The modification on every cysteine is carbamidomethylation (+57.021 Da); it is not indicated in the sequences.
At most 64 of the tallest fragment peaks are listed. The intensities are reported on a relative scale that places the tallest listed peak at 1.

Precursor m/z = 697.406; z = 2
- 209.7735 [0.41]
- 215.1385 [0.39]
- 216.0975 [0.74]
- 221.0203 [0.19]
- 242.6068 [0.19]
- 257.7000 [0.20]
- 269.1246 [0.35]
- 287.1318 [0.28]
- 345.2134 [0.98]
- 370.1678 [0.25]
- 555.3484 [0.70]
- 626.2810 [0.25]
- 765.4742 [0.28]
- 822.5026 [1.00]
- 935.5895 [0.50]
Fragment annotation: 345.2134 = y3; 555.3484 = y5; 765.4742 = y7; 822.5026 = y8; 935.5895 = y9; 216.0975 = b2; 287.1318 = b3; 269.1246 = b3-H2O; 370.1678 = b4-H2O
Matches:
* TNATAIGPIPLPTK [99%]
Formula: C63H108N16O19; Theoretical neutral mass: 1392.7977 Da; Bond coverage: 7 of 13; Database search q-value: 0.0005; Order taken from the database: T1-N2, T4-A5, P8-I9, P10-L11, P12-K14

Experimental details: Species listed for the study: Synechococcus sp. and Picosynechococcus sp. PCC 7002. Experimental condition: strain: PCC 7002; material: cells; medium: A+ medium, 37 °C, continuous light; treatment: biotin-phenol 2.5 mM 30 min then H2O2 10 mM 1 min (APEX2 labelling); extract: streptavidin enrichment of biotinylated proteins, on-bead trypsin digest. The protein sample was treated with trypsin for digestion. Which instrument? Q Exactive HF-X. Peaks come from MaxQuant's processed lists, in which most multiply charged fragments are given as 1+.